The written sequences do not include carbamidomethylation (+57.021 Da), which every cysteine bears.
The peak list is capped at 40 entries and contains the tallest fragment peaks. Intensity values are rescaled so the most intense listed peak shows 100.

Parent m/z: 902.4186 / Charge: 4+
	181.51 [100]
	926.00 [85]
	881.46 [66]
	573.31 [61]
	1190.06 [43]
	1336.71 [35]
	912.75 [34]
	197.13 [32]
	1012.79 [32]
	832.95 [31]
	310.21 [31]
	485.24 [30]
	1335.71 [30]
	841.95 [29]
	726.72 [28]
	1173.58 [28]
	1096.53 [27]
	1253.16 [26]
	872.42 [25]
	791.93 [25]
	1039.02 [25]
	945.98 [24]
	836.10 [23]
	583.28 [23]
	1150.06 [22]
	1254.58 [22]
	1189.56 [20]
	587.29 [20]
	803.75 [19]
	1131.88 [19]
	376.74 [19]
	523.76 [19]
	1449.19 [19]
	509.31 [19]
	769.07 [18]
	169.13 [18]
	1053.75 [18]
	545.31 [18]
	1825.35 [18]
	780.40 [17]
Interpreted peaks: 197.13 [b2-CH4SO], 509.31 [b6-CH4SO], 545.31 [a6], 573.31 [b6], 872.42 [b9], 881.46 [y15(2+)], 945.98 [y16(2+)], 1039.02 [y18(2+)], 1096.53 [y19(2+)], 1189.56 [y21(2+)], 1190.06 [y21(2+) iso1], 1335.71 [y11], 1336.71 [y11 iso1]
Ranking:
  M(ox)LAGALPSDPMEGEDGEEPESLPQFNVSYKPQK (prob. 0.90)
Matched intensity: 35%
From protein: Uncharacterized protein (CHLRE_09g409350v5, A0A2K3DFI2)
Taxon: Chlamydomonas reinhardtii
Observed mass: 3605.645 Da

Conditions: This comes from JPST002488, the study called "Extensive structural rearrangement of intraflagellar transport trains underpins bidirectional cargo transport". Source species: Chlamydomonas reinhardtii. Sample details: strain: CC-4422 (dhc1b-3, mt+); genotype: dhc1b-3 temperature-sensitive dynein-2 heavy chain mutant; material: cilia; treatment: 34 °C for 10 hours, in situ DSSO cross-linking; medium: Tris-acetate-phosphate (TAP); extract: DSSO cross-linked peptides, size exclusion chromatography fraction; fraction: SEC B2. Protein cleavage by trypsin. Source instrument: Orbitrap Eclipse.